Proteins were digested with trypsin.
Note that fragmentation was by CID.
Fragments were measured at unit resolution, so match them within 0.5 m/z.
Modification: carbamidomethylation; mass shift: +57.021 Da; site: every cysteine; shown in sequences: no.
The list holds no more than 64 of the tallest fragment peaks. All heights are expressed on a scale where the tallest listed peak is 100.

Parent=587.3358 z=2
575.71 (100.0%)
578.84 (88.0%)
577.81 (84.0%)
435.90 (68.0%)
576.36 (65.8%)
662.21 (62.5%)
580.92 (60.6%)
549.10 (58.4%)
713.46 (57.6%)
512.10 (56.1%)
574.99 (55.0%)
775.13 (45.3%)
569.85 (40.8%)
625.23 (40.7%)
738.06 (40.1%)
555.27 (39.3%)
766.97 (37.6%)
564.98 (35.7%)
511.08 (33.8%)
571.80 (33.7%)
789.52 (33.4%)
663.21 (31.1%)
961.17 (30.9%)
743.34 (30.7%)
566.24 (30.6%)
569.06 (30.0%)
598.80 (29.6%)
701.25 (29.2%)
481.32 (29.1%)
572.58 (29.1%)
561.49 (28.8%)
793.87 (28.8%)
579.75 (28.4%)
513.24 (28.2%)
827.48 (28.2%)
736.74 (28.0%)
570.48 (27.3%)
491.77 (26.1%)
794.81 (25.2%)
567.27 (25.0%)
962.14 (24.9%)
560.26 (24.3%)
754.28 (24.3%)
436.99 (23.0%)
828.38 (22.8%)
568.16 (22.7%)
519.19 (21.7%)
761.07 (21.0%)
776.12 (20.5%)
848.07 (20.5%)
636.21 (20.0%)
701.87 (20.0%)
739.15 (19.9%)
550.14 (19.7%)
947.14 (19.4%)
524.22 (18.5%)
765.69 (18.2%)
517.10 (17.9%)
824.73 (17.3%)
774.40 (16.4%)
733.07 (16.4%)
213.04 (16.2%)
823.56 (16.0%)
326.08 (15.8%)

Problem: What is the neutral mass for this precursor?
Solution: 1172.657 Da, calculated as (m/z − 1.00728) × 2.

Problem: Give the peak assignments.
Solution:
435.90	y3 +NM(+15.99)R
549.10	y4 +L
662.21	y5 +L
512.10	b5
625.23	b6 +L
436.99	y3 isotope
550.14	y4 isotope
663.21	y5 isotope

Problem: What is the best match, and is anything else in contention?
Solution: LLDAVLLNM(+15.99)R
Estimated confidence: fairly confident, 90%
Could also be: none

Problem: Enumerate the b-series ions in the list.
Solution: b5 and b6.

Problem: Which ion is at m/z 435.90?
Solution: Assignment for m/z 435.90: y3, i.e. the last 3 residues (NMR), charge 1+.

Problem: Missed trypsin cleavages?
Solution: Missed sites: 0.